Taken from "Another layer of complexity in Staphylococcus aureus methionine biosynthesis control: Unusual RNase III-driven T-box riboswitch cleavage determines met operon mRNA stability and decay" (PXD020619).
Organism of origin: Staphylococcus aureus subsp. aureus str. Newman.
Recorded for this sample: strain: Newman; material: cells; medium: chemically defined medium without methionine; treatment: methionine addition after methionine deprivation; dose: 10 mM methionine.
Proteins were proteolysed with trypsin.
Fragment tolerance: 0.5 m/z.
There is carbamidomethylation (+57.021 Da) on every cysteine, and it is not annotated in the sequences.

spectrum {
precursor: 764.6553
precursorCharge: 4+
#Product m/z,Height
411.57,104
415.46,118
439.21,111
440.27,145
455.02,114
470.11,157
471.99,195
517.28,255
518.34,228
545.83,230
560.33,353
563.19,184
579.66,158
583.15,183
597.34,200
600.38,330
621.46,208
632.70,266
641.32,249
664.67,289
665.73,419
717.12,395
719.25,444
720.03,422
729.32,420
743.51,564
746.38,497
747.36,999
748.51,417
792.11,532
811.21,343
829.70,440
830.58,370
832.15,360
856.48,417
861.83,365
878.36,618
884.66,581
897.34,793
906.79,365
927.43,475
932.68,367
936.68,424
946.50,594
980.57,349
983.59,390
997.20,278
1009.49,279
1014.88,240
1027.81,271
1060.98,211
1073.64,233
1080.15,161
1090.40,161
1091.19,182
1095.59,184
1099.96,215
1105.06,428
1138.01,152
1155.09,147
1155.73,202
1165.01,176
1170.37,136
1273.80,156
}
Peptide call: LVVVGGGYIGSELGTAFANFGSEVTILEGAK (good, 90%)
Modifications: none
Elemental formula: C139H219N33O44
Monoisotopic mass: 3054.5914 Da
Error: +0.2 ppm
Share of listed intensity explained: 13%
Bonds covered: 7 of 30
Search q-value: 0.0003
Fragment ions: [(517.28, "y5"), (792.11, "y15++"), (811.21, "b17++"), (878.36, "y17++"), (906.79, "y18++"), (1027.81, "y20++"), (1099.96, "y22++")]